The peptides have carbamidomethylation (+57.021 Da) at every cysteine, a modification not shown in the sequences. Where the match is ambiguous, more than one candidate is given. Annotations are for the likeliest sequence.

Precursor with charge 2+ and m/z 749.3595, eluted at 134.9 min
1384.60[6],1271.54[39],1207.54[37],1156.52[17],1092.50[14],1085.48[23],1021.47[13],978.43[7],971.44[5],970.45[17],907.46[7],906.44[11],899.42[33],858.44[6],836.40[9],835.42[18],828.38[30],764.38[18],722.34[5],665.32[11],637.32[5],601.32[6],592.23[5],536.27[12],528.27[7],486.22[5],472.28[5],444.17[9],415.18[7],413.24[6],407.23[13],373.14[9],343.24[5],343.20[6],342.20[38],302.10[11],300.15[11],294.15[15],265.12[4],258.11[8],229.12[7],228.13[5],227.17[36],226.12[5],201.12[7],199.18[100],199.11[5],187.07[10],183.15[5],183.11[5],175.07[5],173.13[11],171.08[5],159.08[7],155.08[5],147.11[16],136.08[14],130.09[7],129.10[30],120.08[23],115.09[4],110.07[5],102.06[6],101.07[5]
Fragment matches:
147.11	y1+ +K
294.15	y2+ +M[Oxidation]
407.23	y3+ +L
536.27	y4+ +E
665.32	y5+ +E
828.38	y6+ +Y
899.42	y7+ +A
970.45	y8+ +A
1085.48	y9+ +D
1156.52	y10+ +A
1271.54	y11+ +D
227.17	b2+ +LL
342.20	b3+ +D
413.24	b4+ +A
528.27	b5+ +D
129.10	y1-H2O+
130.09	y1-NH3+
472.28	y4-CH4SO+
601.32	y5-CH4SO+
764.38	y6-CH4SO+
835.42	y7-CH4SO+
1207.54	y11-CH4SO+
199.18	a2+
159.08	int(DA-CO)
187.07	int(DA)
201.12	int(LD-CO)
229.12	int(LD)
258.11	int(ADA)
300.15	int(LDA)
302.10	int(DAD)
373.14	int(DADA)
415.18	int(LDAD)
102.06	imm E
136.08	imm Y
Possible identities:
- LLDADAAYEELM[Oxidation]K (confidence 99%)
Modifications: oxidation on M12 | Molecular formula: C65H104N14O24S | Mass error: -1.6 ppm | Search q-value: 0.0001

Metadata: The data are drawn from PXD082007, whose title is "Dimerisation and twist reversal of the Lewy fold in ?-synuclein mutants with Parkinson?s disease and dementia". This sample is of Homo sapiens origin. Sample conditions: material: brain; extract: sarkosyl-insoluble fraction; method: label-free LC-MS/MS, Q Exactive Plus. Enzymatic digestion was performed using trypsin. The method of fragmentation was HCD.